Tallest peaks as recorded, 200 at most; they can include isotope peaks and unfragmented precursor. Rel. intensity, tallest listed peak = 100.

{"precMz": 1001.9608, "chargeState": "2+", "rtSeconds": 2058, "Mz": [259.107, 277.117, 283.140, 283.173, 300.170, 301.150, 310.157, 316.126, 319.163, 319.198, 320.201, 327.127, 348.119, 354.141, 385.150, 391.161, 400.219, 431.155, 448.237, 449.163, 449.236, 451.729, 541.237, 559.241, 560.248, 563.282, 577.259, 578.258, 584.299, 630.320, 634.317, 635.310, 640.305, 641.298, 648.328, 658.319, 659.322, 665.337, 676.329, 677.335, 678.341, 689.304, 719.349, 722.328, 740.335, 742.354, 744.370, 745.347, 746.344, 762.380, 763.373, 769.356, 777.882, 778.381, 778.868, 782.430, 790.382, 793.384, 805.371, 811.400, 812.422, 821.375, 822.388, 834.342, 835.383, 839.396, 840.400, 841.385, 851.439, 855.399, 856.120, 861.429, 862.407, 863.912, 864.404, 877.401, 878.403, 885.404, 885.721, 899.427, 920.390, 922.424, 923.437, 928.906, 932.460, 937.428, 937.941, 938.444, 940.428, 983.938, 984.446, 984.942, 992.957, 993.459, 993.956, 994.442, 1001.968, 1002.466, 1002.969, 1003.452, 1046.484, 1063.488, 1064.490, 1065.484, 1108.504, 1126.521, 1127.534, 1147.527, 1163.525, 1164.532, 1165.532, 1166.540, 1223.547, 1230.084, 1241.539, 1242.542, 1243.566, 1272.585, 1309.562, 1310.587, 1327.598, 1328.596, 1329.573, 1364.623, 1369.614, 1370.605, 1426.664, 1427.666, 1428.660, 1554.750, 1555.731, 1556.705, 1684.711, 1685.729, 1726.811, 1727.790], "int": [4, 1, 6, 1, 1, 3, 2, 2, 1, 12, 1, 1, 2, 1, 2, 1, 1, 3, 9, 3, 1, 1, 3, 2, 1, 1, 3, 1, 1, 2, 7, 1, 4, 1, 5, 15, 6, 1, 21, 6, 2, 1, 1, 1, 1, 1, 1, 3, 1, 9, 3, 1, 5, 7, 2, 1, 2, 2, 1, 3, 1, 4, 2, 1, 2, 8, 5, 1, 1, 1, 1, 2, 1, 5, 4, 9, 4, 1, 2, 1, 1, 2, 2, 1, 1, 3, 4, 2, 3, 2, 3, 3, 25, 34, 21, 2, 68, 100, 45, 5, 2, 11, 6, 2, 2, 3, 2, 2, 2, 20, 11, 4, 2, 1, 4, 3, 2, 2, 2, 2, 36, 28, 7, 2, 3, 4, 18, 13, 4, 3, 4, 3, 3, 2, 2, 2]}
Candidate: EFGDKVYTWDQWEATK (prob. 0.99)
Modified residues: none
Molecular formula: C93H127N21O29
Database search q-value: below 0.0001
Order not shown by the fragments: A14-T15
Assignments: 1327.598: y10; 993.459: parent-NH3(2+); 1328.596: y10+i; 992.957: parent-H2O(2+); 676.329: b6; 993.956: parent-NH3(2+)+i; 1164.532: y9; 1426.664: y11; 658.319: b6-H2O; 1427.666: y11+i; 319.198: y3; 1165.532: y9+i; 1063.488: y8; 877.401: y7; 448.237: y4; 762.380: y6; 839.396: b7; 778.381: y12(2+)+i; 634.317: y5; 677.335: b6+i; 659.322: b6-H2O+i; 1064.490: y8+i; 840.400: b7+i; 777.882: y12(2+); 863.912: y14(2+); 1241.539: b10; 259.107: b2-H2O; 1166.540: y9+2i; 878.403: y7+i; 1428.660: y11+2i; 821.375: b7-H2O; 940.428: b8; 577.259: b5; 745.347: y6-NH3; 937.428: y15(2+); 1242.542: b10+i; 1369.614: b11; 431.155: b4-H2O; 1554.750: y12; 811.400: a7; 1126.521: b9; 1684.711: b13; 449.163: b4; 301.150: int GDK; 316.126: b3-H2O; 1065.484: y8+2i; 1309.562: y10-H2O; 922.424: b8-H2O; 1726.811: y14; 1108.504: b9-H2O; 1127.534: b9+i; 1310.587: y10-NH3; 1223.547: b10-H2O; 835.383: y13(2+); 559.241: b5-H2O; 1147.527: y9-NH3; 678.341: b6+2i; 320.201: y3+i; 744.370: y6-H2O; 769.356: y12-NH3(2+); 920.390: b15-NH3(2+); 928.906: b15(2+); 578.258: b5+i; 277.117: b2; 834.342: b13-NH3(2+); 400.219: int GDKV; 746.344: y6-NH3+i; 855.399: y14-NH3(2+); 560.248: b5-H2O+i

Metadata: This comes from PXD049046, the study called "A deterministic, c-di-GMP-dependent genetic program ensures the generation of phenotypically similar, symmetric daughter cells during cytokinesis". The sample derives from Myxococcus xanthus. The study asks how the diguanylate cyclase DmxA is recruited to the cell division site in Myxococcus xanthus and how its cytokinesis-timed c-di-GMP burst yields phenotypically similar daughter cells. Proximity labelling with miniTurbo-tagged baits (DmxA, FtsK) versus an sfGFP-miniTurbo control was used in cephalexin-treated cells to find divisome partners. Conditions of this sample: material: cells; treatment: biotin 100 µM and cephalexin 35 µg/ml; time: 4 h; medium: 1% CTT liquid medium; extract: streptavidin enrichment of biotinylated proteins, on-bead tryptic digest. The protein sample was treated with trypsin for digestion. The instrument was Orbitrap Exploris 480, and the fragmentation method was HCD.